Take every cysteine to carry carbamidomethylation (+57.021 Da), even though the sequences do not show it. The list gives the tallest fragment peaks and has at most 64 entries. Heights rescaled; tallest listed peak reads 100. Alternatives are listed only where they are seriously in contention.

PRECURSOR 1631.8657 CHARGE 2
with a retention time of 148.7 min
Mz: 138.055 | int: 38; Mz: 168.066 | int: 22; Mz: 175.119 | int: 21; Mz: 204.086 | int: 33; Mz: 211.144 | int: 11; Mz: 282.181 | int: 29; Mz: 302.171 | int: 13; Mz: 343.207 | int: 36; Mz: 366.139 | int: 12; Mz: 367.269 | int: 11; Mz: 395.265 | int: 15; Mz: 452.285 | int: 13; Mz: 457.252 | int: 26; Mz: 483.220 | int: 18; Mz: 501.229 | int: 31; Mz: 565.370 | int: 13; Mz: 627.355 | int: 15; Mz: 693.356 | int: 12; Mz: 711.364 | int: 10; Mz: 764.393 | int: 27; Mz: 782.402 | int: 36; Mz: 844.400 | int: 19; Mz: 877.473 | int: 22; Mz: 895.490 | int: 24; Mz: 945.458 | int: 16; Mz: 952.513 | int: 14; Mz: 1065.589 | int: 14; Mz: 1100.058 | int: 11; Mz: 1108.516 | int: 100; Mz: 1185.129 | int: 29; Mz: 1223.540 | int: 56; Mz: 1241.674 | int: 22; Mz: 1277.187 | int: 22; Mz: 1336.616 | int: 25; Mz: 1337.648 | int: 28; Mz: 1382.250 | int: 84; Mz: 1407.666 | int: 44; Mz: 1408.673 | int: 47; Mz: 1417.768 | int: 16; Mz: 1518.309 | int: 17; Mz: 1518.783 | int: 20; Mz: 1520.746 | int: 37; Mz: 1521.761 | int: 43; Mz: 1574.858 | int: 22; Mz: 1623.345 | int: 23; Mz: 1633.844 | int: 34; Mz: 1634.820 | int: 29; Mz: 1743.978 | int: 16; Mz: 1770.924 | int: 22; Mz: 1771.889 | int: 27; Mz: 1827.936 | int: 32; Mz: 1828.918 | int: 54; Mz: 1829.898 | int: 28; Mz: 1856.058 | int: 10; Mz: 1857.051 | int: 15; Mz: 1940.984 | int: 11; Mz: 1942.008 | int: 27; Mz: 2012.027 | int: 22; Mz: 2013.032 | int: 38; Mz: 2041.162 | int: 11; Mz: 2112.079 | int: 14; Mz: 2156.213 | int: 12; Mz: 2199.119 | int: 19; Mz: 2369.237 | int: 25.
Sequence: DLGGSAPLAIGLSVALGHLLAIDYTGCGINPAR
Estimated confidence: 99%
PTMs: only the fixed ones
Formula: C144H236N40O44S
Theoretical neutral mass: 3261.7180 Da
Bond coverage: 21 of 32
Protein: Aquaporin-1 (Aqp1, Q02013)
Position in protein: 163-195
Measured neutral mass: 3261.717 Da
What each peak is: 175.119 is y_1, 211.144 is internal PL, 282.181 is internal APL, 343.207 is y_3, 395.265 is internal PLAI, 452.285 is internal PLAIG, 457.252 is y_4, 483.220 is b_6-H2O, 501.229 is b_6, 565.370 is internal PLAIGL, 627.355 is y_6, 693.356 is b_8-H2O, 711.364 is b_8, 764.393 is b_9-H2O, 782.402 is b_9, 844.400 is y_8, 877.473 is b_10-H2O, 895.490 is b_10, 945.458 is y_9, 952.513 is b_11, 1065.589 is b_12, 1108.516 is y_10, 1223.540 is y_11, 1336.616 is y_12, 1407.666 is y_13, 1408.673 is y_13 M+1, 1520.746 is y_14, 1521.761 is y_14 M+1, 1623.345 is p-NH3^2, 1633.844 is y_15, 1827.936 is y_17, 1856.058 is b_20, 1857.051 is b_20 M+1, 1940.984 is y_18, 2012.027 is y_19, 2013.032 is y_19 M+1

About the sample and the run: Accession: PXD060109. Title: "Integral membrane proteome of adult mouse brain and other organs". The sample was sourced from Mus musculus. Peptides were generated by digestion with trypsin.